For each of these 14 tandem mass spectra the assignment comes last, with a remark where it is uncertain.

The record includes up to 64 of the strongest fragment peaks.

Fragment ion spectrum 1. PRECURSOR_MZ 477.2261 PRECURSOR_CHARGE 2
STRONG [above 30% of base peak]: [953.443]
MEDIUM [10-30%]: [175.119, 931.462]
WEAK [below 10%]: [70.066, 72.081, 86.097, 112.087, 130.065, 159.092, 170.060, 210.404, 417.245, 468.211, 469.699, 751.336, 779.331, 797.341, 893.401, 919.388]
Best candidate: none found

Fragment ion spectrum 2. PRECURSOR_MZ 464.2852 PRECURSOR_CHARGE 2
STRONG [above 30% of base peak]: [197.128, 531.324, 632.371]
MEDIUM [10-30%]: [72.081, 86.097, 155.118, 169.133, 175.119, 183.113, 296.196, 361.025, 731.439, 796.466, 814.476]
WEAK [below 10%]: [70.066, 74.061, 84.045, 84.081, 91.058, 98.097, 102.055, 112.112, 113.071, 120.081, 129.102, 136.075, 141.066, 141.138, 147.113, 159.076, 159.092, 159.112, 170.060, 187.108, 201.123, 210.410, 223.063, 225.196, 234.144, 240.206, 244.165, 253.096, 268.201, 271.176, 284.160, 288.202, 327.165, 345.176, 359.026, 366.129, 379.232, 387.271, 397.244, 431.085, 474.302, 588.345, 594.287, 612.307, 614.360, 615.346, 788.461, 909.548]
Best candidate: VLTTPQRL
Reliability: doubtful
Peaks accounted for: 70.07 [immonium P]; 72.08 [immonium V]; 74.06 [immonium T]; 84.05 [immonium Q-NH3]; 86.10 [immonium L/I]; 271.18 [y2-NH3]; 288.20 [y2]; 296.20 [b3-H2O]; 397.24 [b4-H2O]; 614.36 [y5]; 796.47 [b7]

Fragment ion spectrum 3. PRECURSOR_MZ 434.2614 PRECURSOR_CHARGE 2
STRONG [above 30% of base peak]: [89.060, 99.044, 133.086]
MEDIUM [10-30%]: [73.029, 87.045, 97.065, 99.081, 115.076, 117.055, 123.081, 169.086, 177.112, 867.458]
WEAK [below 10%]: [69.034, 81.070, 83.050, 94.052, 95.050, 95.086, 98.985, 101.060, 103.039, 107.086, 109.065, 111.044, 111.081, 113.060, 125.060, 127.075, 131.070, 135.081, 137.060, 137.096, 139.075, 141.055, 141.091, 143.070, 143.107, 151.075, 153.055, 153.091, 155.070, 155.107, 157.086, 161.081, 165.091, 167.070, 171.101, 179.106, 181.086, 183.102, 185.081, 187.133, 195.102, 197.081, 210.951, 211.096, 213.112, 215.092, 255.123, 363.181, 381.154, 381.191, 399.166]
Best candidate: not identified

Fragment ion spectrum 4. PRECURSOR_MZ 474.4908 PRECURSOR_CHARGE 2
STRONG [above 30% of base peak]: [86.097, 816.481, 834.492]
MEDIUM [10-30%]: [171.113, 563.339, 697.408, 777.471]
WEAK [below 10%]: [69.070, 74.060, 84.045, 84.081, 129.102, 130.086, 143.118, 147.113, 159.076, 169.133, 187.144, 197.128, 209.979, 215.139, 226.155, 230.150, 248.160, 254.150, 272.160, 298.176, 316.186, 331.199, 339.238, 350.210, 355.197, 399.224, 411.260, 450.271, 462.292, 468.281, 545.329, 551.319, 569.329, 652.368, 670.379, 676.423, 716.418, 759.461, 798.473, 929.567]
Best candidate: not identified

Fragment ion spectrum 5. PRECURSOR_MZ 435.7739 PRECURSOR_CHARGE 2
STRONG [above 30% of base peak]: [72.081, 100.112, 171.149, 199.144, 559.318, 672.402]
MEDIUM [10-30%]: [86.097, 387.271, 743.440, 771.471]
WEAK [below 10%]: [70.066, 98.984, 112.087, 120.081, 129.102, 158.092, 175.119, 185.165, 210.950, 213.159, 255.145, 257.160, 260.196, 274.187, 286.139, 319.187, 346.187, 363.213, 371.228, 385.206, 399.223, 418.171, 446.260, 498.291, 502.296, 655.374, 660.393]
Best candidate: VVLGDLVR
Reliability: confident
Matched intensity: 83%; Bonds covered: 7 of 7; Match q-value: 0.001; Protein: Uncharacterized protein (NVIE_017570, A0A060HLC3)
Peaks accounted for: 72.08 [immonium V]; 86.10 [immonium L/I]; 112.09 [immonium R-NH3]; 158.09 [y1-NH3]; 171.15 [a2]; 175.12 [y1]; 185.17 [int. VL-CO]; 199.14 [b2]; 213.16 [int. VL]; 257.16 [y2-NH3]; 274.19 [y2]; 286.14 [int. LGD]; 385.21 [int. VLGD]; 387.27 [y3]; 399.22 [int. LGDL]; 502.30 [y4]; 559.32 [y5]; 655.37 [y6-NH3]; 672.40 [y6]; 771.47 [y7]

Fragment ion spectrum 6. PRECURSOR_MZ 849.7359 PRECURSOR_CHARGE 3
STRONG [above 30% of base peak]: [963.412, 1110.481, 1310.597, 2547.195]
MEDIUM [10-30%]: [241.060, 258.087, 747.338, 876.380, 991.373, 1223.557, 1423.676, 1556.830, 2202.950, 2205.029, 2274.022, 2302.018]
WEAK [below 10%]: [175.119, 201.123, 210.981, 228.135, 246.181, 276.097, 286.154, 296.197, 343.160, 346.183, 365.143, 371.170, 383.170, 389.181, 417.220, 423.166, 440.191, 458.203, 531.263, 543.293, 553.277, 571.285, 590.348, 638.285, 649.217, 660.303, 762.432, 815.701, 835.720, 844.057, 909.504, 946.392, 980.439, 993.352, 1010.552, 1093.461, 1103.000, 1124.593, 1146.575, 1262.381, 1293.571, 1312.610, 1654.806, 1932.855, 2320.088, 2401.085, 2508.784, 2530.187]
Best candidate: unidentified

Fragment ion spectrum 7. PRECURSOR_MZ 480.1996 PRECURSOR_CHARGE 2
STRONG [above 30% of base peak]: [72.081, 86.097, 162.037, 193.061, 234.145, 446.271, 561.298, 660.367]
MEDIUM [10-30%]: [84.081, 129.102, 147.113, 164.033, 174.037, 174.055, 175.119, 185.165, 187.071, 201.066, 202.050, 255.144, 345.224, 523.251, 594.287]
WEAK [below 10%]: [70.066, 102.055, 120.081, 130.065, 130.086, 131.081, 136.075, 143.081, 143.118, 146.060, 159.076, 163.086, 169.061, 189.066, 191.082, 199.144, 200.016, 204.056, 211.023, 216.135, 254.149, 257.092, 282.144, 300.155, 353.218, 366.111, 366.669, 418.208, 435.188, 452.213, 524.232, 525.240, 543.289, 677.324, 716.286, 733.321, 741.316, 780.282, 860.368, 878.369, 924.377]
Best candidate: no reliable match

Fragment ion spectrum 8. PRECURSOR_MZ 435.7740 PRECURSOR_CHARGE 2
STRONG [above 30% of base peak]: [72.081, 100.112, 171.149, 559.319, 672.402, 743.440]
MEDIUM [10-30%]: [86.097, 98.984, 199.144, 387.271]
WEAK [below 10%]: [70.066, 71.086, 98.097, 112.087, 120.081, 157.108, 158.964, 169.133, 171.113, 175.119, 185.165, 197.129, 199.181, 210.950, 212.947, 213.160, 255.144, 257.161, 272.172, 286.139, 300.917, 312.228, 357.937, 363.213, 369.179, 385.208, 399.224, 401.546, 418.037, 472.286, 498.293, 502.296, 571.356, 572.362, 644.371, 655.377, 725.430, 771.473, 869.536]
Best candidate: VVLGDLVR
Reliability: fairly confident
Matched intensity: 60%; Bonds covered: 6 of 7; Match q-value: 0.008; Protein: Uncharacterized protein (NVIE_017570, A0A060HLC3)
Peaks accounted for: 72.08 [immonium V]; 86.10 [immonium L/I]; 112.09 [immonium R-NH3]; 157.11 [y1-H2O]; 171.11 [int. LG]; 171.15 [a2]; 175.12 [y1]; 185.17 [int. VL-CO]; 199.14 [b2]; 213.16 [int. VL]; 257.16 [y2-NH3]; 286.14 [int. LGD]; 312.23 [b3]; 385.21 [int. VLGD]; 387.27 [y3]; 399.22 [int. LGDL]; 502.30 [y4]; 559.32 [y5]; 655.38 [y6-NH3]; 672.40 [y6]; 771.47 [y7]

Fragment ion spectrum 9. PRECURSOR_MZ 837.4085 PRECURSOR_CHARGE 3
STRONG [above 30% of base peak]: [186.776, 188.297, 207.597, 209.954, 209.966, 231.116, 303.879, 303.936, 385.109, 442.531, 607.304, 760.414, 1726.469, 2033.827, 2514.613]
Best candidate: VMITDTAMQGGSTQDTITVNVEAK
Reliability: tentative
Peaks accounted for: 231.12 [b2]; 760.41 [y7]

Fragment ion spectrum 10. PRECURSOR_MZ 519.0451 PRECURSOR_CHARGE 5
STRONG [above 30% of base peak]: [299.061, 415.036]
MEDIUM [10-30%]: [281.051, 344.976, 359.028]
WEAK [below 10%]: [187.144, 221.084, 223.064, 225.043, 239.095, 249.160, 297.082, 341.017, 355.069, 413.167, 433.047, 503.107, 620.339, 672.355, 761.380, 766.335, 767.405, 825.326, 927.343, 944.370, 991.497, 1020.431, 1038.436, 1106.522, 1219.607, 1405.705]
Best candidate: QNGDNKGDDIESVLDSHFGSSNKK
Reliability: fairly confident
Matched intensity: 7%; Bonds covered: 7 of 23; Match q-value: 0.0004; Protein: CARDB domain-containing protein (NVIE_028570, A0A060HUM0)
Peaks accounted for: 620.34 [y6]; 767.41 [y7]; 927.34 [b9-NH3]; 944.37 [b9]; 991.50 [y9]; 1106.52 [y10]; 1219.61 [y11]; 1405.71 [y13]

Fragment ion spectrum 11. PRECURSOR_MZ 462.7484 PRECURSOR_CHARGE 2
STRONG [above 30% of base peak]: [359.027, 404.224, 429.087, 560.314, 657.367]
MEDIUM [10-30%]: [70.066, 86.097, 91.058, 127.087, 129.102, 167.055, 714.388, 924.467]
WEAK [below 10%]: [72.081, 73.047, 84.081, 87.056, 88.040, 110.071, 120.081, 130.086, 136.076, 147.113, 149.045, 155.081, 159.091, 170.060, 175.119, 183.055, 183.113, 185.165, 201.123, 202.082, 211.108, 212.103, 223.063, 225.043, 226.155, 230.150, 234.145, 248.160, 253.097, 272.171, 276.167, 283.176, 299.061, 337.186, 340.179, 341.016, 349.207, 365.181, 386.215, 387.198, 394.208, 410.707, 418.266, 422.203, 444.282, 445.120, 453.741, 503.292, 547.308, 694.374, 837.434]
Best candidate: [Gln->pyro-Glu]-QVGPGVQTR
Reliability: confident
Matched intensity: 40%; Bonds covered: 7 of 8; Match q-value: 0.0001; Protein: Stomatin-like protein (NVIE_014050, A0A060HG84)
Peaks accounted for: 70.07 [immonium P]; 72.08 [immonium V]; 175.12 [y1]; 183.11 [a2]; 211.11 [b2]; 212.10 [int. GPG]; 276.17 [y2]; 337.19 [a4]; 365.18 [b4]; 386.22 [y3-H2O]; 387.20 [y3-NH3]; 394.21 [a5]; 404.22 [y3]; 422.20 [b5]; 453.74 [p-H2O++]; 503.29 [y4]; 560.31 [y5]; 657.37 [y6]; 714.39 [y7]

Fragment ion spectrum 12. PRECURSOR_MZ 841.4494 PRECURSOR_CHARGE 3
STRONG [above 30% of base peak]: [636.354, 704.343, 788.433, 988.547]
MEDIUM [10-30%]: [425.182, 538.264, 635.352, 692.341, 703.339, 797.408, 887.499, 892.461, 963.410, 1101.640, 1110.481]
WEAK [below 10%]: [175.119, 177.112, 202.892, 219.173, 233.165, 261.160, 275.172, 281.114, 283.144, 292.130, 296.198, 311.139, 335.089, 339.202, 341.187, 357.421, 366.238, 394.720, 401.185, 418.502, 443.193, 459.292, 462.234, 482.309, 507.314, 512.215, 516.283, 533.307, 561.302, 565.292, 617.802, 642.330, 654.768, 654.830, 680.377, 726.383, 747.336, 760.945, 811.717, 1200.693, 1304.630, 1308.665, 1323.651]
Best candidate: FYNSPVALGSGASAVLTVPMTALGAK
Reliability: fairly confident
Matched intensity: 42%; Bonds covered: 11 of 25; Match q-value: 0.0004; Protein: Ammonia-monooxygenase subunit A (amoA, F4N9Y5)
Peaks accounted for: 275.17 [y3]; 283.14 [a2]; 311.14 [b2]; 394.72 [y8++]; 401.19 [int. PMTA]; 425.18 [b3]; 459.29 [y5]; 512.22 [b4]; 788.43 [y8]; 887.50 [y9]; 892.46 [b8]; 988.55 [y10]; 1101.64 [y11]; 1200.69 [y12]; 1304.63 [b14-H2O]

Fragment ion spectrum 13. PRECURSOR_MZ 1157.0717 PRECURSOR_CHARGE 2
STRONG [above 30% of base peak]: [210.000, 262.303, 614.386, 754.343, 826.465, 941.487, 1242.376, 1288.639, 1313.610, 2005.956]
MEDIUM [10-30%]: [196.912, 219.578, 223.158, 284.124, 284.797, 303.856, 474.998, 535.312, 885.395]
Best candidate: ASIPAGASAQGNPSYDPDPLSVAK
Reliability: tentative
Peaks accounted for: 614.39 [y6]; 826.47 [y8]; 941.49 [y9]; 1288.64 [y12]

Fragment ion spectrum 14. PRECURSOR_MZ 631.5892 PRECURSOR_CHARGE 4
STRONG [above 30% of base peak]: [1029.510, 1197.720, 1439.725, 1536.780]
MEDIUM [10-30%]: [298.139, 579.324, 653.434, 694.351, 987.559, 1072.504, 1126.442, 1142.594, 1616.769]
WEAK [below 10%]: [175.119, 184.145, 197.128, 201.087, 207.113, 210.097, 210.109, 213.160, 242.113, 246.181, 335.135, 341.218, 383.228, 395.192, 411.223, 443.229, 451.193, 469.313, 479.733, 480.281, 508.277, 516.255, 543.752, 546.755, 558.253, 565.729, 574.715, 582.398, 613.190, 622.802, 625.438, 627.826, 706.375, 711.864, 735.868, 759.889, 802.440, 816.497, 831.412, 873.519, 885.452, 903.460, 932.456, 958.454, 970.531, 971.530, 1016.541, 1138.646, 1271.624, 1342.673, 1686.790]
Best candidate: KQIVLAYGNPPAEIPTHDFGSLR
Reliability: confident
Matched intensity: 72%; Bonds covered: 15 of 22; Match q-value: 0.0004; Protein: Uncharacterized protein (NVIE_013950, A0A060HK17)
Peaks accounted for: 175.12 [y1]; 201.09 [int. AE]; 213.16 [int. IV]; 298.14 [int. PAE]; 335.14 [int. YGN]; 341.22 [int. QIV]; 395.19 [int. PPAE]; 411.22 [int. PAEI]; 451.19 [int. PTHD]; 469.31 [b4]; 508.28 [int. PPAEI]; 579.32 [y5]; 582.40 [b5]; 625.44 [a6]; 653.43 [b6]; 694.35 [y6]; 759.89 [y14-H2O++]; 816.50 [b7]; 831.41 [y7]; 873.52 [b8]; 932.46 [y8]; 970.53 [b9-NH3]; 971.53 [b9-NH3 iso1]; 987.56 [b9]; 1029.51 [y9]; 1142.59 [y10]; 1342.67 [y12]; 1439.73 [y13]; 1536.78 [y14]

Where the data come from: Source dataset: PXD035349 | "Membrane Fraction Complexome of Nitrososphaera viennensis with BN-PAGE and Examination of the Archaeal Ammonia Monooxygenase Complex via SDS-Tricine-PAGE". Sample origin: Nitrososphaera viennensis EN76. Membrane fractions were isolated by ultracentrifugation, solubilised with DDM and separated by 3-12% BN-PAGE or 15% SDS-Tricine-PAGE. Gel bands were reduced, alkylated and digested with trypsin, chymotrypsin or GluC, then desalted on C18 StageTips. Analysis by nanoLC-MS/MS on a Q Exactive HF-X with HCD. Cleaved with trypsin. Charge deconvolution was applied to those fragments whose charge was readable.